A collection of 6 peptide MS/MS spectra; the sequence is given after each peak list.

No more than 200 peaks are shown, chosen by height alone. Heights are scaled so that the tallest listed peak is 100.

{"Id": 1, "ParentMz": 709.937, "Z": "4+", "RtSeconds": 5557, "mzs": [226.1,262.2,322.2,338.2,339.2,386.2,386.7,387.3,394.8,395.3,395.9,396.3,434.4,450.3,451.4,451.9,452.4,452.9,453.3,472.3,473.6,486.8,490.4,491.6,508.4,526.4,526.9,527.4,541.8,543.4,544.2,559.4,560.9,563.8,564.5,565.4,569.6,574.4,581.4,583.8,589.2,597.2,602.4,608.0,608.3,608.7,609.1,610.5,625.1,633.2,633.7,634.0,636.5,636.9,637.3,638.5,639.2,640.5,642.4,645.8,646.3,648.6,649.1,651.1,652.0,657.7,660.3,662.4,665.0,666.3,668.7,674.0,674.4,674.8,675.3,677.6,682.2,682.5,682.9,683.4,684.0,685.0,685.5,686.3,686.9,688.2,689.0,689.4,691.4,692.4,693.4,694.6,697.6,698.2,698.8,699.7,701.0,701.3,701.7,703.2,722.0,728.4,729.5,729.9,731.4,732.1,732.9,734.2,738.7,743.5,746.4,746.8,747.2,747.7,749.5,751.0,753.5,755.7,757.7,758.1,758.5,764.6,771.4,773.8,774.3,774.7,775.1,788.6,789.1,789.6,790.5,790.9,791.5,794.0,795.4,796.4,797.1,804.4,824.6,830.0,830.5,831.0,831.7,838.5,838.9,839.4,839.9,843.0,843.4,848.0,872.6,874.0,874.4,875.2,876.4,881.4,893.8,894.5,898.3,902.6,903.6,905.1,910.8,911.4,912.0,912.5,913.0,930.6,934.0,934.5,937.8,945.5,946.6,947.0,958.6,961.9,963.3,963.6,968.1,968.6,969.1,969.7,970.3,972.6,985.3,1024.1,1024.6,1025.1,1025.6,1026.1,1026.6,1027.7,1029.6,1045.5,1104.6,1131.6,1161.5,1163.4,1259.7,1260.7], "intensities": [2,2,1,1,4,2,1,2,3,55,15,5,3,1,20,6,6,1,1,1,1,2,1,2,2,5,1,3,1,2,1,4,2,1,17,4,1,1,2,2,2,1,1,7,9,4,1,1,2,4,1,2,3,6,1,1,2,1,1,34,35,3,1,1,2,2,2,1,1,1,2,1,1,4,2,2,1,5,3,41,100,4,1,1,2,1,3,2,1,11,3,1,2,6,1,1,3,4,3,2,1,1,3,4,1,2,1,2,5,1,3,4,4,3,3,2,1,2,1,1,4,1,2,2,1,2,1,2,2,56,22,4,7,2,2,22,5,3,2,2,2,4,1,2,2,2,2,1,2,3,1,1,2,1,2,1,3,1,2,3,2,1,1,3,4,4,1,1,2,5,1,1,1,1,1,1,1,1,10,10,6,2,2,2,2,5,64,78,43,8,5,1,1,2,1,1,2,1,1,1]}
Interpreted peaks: y1+ 451.4, y2+ 564.5, y3+ 692.4, y4+ 789.6, y4++ 395.3, b13++ 968.1, b14++ 1024.6, y2+ iso1 565.4, y3+ iso1 693.4, y4+ iso1 790.5
Candidates: {"[TMTpro]-DK[TMTpro]VTLVVGASQDIIPQLK[TMTpro]": "confident"}
Modifications: a TMTpro tag on the N-terminus, a TMTpro tag on K2 and a TMTpro tag on K18
Chemical formula: C110[13C]21H225N25[15N]6O36
Monoisotopic mass: 2835.7255 Da

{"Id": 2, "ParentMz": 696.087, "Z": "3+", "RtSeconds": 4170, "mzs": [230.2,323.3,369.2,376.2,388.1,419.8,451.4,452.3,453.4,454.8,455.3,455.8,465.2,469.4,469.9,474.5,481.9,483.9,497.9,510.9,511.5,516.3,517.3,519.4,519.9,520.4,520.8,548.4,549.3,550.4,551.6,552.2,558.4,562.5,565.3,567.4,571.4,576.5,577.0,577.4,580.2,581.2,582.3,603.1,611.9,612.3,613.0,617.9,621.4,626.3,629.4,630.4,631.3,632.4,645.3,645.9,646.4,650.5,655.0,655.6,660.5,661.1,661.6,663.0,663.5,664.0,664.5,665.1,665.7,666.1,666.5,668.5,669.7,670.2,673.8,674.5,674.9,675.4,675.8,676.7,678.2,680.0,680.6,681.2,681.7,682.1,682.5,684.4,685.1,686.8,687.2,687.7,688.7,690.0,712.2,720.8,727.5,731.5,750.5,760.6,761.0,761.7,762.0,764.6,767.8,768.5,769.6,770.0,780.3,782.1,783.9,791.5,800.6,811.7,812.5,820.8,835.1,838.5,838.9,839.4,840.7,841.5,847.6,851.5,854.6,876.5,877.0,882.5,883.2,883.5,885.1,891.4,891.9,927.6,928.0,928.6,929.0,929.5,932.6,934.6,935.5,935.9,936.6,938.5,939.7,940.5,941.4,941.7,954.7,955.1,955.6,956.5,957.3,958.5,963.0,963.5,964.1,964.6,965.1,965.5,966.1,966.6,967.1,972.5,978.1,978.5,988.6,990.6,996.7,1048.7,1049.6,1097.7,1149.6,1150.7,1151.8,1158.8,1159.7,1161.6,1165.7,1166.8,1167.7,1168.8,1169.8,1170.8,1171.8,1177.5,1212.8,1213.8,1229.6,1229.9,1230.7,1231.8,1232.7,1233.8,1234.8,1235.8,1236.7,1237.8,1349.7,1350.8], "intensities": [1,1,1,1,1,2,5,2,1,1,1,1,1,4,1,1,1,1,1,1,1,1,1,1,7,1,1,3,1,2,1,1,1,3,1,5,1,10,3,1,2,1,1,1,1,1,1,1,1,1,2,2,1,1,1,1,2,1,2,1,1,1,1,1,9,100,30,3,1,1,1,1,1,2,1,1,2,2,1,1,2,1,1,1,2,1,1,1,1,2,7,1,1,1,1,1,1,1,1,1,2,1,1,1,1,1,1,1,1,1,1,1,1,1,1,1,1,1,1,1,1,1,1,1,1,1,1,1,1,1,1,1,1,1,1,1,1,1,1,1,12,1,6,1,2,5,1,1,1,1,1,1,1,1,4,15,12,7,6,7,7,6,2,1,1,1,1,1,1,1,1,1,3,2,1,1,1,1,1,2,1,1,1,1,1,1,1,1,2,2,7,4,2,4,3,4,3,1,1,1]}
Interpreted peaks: y9+ 935.5, y11+ 1149.6, y13++ 675.4, b3++ 469.4, b4++ 519.9, b5++ 576.5, y11+ iso1 1150.7
Candidates: {"[TMTpro]-K[TMTpro]TVTIPSGSTLAFR": "probable"}
Modifications: a TMTpro tag on the N-terminus and a TMTpro tag on K1
Chemical formula: C82[13C]14H162N20[15N]4O26
Monoisotopic mass: 2085.2443 Da

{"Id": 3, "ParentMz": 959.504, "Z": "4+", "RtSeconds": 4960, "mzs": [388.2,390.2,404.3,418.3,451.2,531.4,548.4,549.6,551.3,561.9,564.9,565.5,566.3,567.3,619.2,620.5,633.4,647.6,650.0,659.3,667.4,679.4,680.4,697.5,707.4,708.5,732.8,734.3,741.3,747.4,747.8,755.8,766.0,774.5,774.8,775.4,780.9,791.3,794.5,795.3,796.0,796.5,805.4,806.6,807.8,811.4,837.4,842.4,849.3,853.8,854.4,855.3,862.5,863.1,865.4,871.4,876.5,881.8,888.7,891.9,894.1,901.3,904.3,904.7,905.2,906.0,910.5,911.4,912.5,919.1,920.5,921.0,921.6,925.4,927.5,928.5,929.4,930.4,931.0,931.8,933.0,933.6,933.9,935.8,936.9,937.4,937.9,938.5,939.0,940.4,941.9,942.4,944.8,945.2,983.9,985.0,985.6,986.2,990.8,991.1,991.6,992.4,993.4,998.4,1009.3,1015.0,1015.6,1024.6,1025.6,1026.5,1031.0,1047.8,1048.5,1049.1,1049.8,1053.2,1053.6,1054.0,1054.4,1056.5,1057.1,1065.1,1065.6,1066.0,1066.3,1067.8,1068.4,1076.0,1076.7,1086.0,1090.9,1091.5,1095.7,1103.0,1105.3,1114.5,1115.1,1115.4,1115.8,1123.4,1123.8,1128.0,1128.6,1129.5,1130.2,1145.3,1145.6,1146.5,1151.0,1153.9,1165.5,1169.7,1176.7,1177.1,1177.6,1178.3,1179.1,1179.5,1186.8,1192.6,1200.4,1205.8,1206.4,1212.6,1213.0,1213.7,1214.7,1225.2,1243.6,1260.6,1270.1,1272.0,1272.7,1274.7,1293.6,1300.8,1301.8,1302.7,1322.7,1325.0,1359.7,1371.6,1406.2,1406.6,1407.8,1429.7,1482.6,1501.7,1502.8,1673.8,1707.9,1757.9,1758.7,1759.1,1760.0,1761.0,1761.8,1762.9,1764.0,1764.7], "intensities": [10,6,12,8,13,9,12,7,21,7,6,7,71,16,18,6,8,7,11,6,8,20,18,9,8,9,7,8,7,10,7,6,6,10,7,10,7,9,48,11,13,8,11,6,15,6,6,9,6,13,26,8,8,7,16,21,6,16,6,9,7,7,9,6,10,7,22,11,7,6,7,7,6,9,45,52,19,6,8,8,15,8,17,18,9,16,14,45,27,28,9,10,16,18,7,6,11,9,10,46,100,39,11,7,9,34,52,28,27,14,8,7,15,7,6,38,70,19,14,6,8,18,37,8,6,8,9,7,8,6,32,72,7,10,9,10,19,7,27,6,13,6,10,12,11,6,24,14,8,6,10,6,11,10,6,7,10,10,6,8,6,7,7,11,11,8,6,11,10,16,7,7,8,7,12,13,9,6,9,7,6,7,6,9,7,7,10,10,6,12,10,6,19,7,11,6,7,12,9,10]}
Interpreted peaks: y1+ 451.2, y2+ 566.3, y3+ 679.4, y4+ 794.5, y5+ 865.4, y13++ 1065.1, y14++ 1114.5, y15++ 1179.1, y20++ 1406.2, b1+ 404.3, b2+ 551.3, b4+ 747.4, b5+ 910.5, b6+ 1024.6, b8+ 1192.6, b14++ 933.9, b18++ 1176.7, a3+ 620.5, y2+ iso1 567.3, b5+ iso1 911.4
Candidates: {"[TMTpro]-VFPVYNPATGEQVC[Carbamidomethyl]EVQEADK[TMTpro]ADIDK[TMTpro]": "confident"}
Modifications: a TMTpro tag on the N-terminus, carbamidomethylation on C14, a TMTpro tag on K21 and a TMTpro tag on K26
Chemical formula: C151[13C]21H271N35[15N]6O54S
Monoisotopic mass: 3833.9967 Da

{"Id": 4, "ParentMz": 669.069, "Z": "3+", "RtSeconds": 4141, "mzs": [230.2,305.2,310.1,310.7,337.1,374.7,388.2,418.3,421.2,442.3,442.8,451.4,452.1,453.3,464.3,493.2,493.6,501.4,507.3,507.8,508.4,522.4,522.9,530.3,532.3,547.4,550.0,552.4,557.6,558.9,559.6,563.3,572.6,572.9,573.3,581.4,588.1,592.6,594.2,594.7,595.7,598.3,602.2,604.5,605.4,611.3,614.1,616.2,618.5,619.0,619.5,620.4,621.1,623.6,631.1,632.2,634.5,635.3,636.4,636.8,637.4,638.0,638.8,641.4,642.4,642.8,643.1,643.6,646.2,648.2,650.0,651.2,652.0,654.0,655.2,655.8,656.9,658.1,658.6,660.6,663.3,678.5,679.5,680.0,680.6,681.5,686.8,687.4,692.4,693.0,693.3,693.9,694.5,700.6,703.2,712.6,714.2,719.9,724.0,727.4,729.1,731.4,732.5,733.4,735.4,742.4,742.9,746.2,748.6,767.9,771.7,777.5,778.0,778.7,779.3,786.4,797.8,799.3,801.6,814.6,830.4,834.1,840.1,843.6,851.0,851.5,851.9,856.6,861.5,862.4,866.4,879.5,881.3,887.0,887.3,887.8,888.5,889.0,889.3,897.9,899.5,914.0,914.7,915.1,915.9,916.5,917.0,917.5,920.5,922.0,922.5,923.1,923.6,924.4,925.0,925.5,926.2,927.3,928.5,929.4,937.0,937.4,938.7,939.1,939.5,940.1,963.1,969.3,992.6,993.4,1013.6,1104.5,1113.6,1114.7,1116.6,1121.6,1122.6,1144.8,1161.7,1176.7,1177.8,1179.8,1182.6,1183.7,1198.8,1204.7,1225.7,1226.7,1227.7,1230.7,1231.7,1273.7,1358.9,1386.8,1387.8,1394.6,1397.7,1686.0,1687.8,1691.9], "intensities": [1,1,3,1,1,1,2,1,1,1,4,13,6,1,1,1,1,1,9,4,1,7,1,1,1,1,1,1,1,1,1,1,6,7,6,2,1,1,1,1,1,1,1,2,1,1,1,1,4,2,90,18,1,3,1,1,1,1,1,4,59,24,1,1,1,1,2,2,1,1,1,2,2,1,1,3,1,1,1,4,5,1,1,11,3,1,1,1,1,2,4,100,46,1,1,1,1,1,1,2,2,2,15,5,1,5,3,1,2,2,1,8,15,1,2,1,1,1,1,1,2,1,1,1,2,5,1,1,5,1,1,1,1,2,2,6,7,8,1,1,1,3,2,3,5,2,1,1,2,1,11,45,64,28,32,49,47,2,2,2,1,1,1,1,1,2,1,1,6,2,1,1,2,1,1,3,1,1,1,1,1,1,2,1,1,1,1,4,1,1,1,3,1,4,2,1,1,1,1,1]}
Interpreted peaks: y1+ 451.4, y2+ 522.4, y3+ 619.5, y4+ 732.5, y5+ 861.5, y6+ 992.6, y7+ 1121.6, y8++ 777.5, b2++ 442.8, b3++ 507.3, b4++ 572.9, b5+ 1273.7, b5++ 637.4, b6+ 1386.8, b6++ 693.9, b7++ 742.4, precursor-H2O+++ 663.3, y3+ iso1 620.4, y4+ iso1 733.4, y5+ iso1 862.4, y7+ iso1 1122.6, b6+ iso1 1387.8
Candidates: {"[TMTpro]-FK[TMTpro]EMELPAK[TMTpro]": "confident"}
Modifications: a TMTpro tag on the N-terminus, a TMTpro tag on K2 and a TMTpro tag on K9
Chemical formula: C74[13C]21H156N14[15N]6O23S
Monoisotopic mass: 2004.1900 Da

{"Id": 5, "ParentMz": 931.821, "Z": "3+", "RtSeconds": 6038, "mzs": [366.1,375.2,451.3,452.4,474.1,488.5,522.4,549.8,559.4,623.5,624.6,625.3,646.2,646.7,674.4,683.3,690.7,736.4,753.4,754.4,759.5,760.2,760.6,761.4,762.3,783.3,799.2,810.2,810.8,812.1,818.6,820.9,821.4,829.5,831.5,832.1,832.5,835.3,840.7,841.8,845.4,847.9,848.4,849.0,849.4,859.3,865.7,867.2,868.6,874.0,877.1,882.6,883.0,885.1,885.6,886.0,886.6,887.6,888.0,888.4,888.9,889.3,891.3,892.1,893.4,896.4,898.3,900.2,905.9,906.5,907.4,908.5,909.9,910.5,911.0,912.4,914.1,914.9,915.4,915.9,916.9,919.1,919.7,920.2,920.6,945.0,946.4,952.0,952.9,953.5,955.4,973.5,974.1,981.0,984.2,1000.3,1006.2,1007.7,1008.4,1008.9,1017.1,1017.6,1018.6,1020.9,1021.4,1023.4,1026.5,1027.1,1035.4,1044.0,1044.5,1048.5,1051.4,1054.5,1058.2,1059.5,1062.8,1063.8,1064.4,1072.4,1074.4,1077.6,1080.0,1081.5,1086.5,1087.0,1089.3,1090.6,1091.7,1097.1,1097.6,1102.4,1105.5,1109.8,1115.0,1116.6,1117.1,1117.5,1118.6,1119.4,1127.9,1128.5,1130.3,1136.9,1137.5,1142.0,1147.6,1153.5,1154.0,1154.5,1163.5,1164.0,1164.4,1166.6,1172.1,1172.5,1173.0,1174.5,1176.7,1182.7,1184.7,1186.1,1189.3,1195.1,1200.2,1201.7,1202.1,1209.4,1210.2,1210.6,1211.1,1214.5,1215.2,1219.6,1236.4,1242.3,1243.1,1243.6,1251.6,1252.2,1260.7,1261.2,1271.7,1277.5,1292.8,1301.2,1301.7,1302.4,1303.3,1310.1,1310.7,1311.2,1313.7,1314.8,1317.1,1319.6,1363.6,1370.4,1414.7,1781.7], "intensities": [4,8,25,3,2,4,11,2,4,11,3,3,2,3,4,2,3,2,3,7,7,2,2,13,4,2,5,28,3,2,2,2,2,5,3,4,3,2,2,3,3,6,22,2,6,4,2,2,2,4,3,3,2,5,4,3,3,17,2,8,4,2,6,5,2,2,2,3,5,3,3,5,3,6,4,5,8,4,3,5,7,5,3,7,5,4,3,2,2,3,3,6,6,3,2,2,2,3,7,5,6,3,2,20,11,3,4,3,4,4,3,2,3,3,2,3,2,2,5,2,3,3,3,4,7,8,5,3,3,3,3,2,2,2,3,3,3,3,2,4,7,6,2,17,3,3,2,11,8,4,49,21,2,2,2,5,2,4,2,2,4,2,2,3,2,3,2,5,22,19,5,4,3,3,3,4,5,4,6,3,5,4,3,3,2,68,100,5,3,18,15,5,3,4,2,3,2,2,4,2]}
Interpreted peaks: y3+ 375.2, y5+ 559.4, y6+ 674.4, y7+ 761.4, y8+ 848.4, y10+ 1090.6, y11+ 1219.6, b4+ 759.5, b5+ 887.6, b7+ 1097.6, b8+ 1184.7, b9+ 1313.7, b18++ 1153.5, b19++ 1210.2, b21++ 1310.1, b21-H2O++ 1301.2, y7+ iso1 762.3
Candidates: {"[TMTpro]-LDIIQPLSETC[Carbamidomethyl]EEISSDALTVR": "probable"}
Modifications: a TMTpro tag on the N-terminus and carbamidomethylation on C11
Chemical formula: C113[13C]7H202N28[15N]2O43S
Monoisotopic mass: 2792.4438 Da

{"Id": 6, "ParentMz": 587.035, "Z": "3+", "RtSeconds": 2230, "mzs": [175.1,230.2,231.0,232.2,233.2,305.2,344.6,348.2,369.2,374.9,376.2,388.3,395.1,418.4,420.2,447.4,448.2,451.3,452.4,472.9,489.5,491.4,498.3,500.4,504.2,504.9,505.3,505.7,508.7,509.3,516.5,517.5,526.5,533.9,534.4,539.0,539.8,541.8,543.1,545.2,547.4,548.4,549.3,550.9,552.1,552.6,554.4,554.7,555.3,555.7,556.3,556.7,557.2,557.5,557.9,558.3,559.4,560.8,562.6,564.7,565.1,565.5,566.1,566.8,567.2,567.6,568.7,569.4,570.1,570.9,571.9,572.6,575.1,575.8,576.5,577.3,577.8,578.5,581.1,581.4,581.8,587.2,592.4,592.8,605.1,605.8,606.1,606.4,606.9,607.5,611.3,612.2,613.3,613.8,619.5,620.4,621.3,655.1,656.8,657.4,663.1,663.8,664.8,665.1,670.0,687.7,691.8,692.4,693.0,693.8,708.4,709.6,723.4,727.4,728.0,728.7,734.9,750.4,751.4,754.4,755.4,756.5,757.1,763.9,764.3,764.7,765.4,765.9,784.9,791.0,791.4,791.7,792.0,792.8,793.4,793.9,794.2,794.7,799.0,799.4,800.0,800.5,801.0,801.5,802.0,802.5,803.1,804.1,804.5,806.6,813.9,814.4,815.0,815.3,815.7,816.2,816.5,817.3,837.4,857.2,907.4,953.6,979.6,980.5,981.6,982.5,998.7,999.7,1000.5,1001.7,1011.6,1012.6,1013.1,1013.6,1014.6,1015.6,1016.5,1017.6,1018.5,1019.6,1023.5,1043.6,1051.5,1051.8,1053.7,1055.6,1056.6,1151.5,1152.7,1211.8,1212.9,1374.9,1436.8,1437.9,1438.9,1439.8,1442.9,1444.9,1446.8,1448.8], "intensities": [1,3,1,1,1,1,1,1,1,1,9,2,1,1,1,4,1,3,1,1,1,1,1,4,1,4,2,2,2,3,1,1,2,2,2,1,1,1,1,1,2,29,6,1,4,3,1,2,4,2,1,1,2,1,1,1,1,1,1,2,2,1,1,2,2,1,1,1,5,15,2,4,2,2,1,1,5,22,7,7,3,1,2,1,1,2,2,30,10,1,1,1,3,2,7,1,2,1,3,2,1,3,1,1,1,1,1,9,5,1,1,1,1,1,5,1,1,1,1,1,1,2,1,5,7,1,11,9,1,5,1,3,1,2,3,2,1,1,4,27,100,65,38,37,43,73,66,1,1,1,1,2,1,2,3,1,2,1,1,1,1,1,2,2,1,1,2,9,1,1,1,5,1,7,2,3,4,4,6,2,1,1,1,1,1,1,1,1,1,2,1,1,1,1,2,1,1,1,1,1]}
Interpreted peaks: y1+ 451.3, y2+ 548.4, y3+ 619.5, y5++ 570.1, y6++ 613.3, y8++ 692.4, b1+ 376.2, b2+ 447.4, b6++ 570.9, b7++ 606.4, b2+ iso1 448.2, y1+ iso1 452.4, y2+ iso1 549.3, y3+ iso1 620.4
Candidates: {"[TMTpro]-AASSSK[TMTpro]APK[TMTpro]": "probable"}
Modifications: a TMTpro tag on the N-terminus, a TMTpro tag on K6 and a TMTpro tag on K9
Chemical formula: C59[13C]21H138N14[15N]6O22
Monoisotopic mass: 1758.0821 Da

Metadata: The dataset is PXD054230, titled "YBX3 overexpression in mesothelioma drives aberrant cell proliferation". Organism: Homo sapiens. The study examines changes in RNA-binding proteins in malignant pleural mesothelioma using orthogonal organic phase separation (OOPS). Interfaces (RNA-bound proteins) and inputs (total proteome) of three patient-derived mesothelioma cell lines and healthy primary control cells grown under standard conditions were TMT-multiplexed and analysed, with each deposited result covering all cell lines. Conditions of this sample: material: cultured cells; mixed conditions: mesothelioma patient-derived cell lines 7T, 8T, 13T and healthy primary control cells. The proteins underwent trypsin digestion. Fragment spectra were generated by CID and measured on Orbitrap Fusion Lumos. Expect fragment mass errors of up to 0.5 m/z.